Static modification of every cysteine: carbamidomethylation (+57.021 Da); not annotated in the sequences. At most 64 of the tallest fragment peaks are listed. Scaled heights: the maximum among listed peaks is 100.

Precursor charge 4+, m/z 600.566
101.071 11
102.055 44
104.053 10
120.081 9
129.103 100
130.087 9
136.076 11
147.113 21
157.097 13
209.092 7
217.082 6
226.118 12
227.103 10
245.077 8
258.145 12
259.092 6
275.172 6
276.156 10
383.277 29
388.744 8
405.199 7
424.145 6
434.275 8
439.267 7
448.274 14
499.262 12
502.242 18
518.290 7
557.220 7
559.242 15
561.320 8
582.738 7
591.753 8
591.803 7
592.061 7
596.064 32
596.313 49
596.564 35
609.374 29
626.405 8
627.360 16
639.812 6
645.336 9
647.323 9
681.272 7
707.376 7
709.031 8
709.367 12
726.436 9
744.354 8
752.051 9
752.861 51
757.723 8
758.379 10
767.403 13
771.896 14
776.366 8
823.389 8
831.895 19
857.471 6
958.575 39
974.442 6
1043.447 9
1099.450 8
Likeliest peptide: RLLPEKGTPEYEEMVKSHQK
P(correct): 0.99
Formula: C105H171N29O33S
Calculated monoisotopic mass: 2398.2315 Da
Explained intensity: 69%
Bond coverage: 11 of 19
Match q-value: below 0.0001
Precursor neutral mass: 2398.235 Da
Order taken from the database: R1-L3, P4-E5, G7-T8, P9-E10, Y11-E12, M14-V15, S17-H18
Annotation: immonium Q = 101.071, immonium E = 102.055, immonium M = 104.053, y1-H2O = 129.103, y1-NH3 = 130.087, immonium Y = 136.076, y1 = 147.113, PE-H2O internal = 209.092, PE internal = 227.103, y2-NH3 = 258.145, EE internal = 259.092, y2 = 275.172, b3 = 383.277, b7-H2O 2+ = 388.744, b8-H2O 2+ = 439.267, b8 2+ = 448.274, y4 = 499.262, y12 3+ = 502.242, b10 2+ = 561.320, precursor-H2O 4+ = 596.064, precursor-NH3 4+ = 596.313, precursor-NH3 4+ isotope = 596.564, b5 = 609.374, y5 = 627.360, y10 2+ = 639.812, b12 2+ = 707.376, b18 3+ = 709.031, b18 3+ isotope = 709.367, y12-NH3 2+ = 744.354, y12 2+ = 752.861, b13 2+ = 771.896, y14-NH3 2+ = 823.389, y14 2+ = 831.895, y7 = 857.471

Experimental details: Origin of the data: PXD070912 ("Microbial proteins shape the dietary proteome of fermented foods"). Digestion enzyme: trypsin. The spectra come from Orbitrap Exploris 480, and fragmentation was by HCD.